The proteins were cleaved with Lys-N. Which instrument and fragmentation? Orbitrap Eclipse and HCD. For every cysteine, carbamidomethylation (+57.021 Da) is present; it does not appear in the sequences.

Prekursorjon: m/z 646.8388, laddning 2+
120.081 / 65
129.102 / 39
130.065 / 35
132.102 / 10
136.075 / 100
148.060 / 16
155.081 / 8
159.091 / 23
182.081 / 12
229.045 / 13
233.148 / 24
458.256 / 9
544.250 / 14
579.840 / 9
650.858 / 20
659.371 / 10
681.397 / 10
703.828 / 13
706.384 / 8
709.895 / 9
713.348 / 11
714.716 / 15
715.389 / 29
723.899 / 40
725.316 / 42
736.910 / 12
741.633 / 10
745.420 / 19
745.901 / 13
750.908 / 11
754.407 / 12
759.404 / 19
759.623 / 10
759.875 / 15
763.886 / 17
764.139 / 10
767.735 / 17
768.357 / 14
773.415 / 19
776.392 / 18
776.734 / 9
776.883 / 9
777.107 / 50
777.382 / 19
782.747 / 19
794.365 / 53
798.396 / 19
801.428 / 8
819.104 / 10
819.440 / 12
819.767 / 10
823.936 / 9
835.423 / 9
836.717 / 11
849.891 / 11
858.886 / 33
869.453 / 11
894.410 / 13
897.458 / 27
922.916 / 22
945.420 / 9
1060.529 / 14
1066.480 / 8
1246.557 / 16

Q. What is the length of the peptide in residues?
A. Residues: 11.

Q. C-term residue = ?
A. Leucine or isoleucine, L/I.

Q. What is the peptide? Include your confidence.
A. KSELPQDVYTI
ID confidence: almost certain

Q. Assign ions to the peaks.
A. 132.102 is y1+, 136.075 is Imm-Y, 233.148 is y2+, 458.256 is b4+, 798.396 is b7+, 835.423 is y7+, 897.458 is b8+, 1060.529 is b9+

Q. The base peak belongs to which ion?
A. m/z 136.075 is labelled Imm-Y, which refers to the immonium ion of tyrosine.

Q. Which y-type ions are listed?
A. y1, y2 and y7.

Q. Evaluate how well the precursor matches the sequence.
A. Since the calculated m/z is 646.8403, the error works out to -2.3 ppm.